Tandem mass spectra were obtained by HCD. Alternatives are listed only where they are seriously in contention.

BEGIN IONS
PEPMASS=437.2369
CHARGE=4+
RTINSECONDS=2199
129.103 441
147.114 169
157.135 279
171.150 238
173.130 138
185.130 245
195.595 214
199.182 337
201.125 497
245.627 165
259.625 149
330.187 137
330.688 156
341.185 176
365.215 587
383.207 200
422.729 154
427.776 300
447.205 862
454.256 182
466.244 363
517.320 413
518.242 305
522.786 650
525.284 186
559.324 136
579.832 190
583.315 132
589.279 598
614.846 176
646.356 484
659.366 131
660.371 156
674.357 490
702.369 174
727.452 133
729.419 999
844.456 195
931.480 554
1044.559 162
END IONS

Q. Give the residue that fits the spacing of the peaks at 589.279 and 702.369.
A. For a gap of 113.090, the match is leucine or isoleucine (L/I), with residue mass 113.084.

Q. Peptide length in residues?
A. Number of residues: 17.

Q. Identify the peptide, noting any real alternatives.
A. KGGM(+15.99)GAALLSDPDKIEK
Certainty: near certain

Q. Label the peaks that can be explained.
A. 129.103 [y1-H2O], 147.114 [y1], 157.135 [internal AL-CO], 173.130 [internal LS-CO], 185.130 [internal AL], 195.595 [b4++], 201.125 [internal LS], 259.625 [b6++], 341.185 [internal PDK], 365.215 [y6++], 383.207 [b5-CH4SO], 422.729 [y7++], 447.205 [b5], 466.244 [y8++], 518.242 [b6], 522.786 [y9++], 525.284 [b7-CH4SO], 583.315 [internal PDKIE], 589.279 [b7], 614.846 [y11++], 702.369 [b8], 729.419 [y6], 931.480 [y8], 1044.559 [y9]

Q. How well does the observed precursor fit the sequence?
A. The mass error is +8.9 ppm, as the calculated m/z is 437.2330.

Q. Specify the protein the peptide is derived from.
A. tRNA-dihydrouridine(20) synthase [NAD(P)+]-like (DUS2, Q9NX74), residues 123 to 139.

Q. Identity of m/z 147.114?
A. The ion y1 gives the peak at m/z 147.114; it corresponds to the last residue (K), charge 1+.

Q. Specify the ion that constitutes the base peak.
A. m/z 729.419 is assigned as y6, that is, the last 6 residues (PDKIEK), charge 1+.